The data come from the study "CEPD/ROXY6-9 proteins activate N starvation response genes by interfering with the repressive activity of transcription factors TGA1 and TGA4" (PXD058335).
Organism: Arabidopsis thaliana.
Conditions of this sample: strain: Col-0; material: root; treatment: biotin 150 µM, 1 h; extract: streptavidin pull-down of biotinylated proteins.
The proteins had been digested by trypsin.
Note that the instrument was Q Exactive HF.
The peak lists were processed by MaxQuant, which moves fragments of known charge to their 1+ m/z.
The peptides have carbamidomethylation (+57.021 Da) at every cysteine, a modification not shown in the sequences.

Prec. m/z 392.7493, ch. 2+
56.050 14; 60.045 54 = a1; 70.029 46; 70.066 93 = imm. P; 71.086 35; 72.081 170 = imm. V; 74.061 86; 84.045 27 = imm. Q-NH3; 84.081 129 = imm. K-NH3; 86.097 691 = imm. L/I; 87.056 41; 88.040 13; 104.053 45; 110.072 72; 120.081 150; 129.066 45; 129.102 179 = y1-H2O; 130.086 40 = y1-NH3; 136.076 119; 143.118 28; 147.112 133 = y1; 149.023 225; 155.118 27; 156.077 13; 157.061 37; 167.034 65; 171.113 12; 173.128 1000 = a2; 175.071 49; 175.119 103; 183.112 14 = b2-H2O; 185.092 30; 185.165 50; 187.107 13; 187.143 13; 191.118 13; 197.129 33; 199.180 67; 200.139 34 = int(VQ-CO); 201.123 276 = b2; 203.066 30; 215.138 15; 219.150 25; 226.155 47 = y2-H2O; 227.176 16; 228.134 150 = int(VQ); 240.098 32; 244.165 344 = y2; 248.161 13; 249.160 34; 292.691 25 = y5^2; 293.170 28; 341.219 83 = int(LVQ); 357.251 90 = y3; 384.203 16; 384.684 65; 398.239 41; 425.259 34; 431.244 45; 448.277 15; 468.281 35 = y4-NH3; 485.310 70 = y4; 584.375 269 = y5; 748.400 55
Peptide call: SLVQLPK [high, 99%]
Modified residues: none
Formula: C36H65N9O10
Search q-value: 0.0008
Source protein: Flavonol 3-O-glucosyltransferase (UGT78D2, Q9LFJ8)
Species: Arabidopsis thaliana
Measured neutral mass: 783.484 Da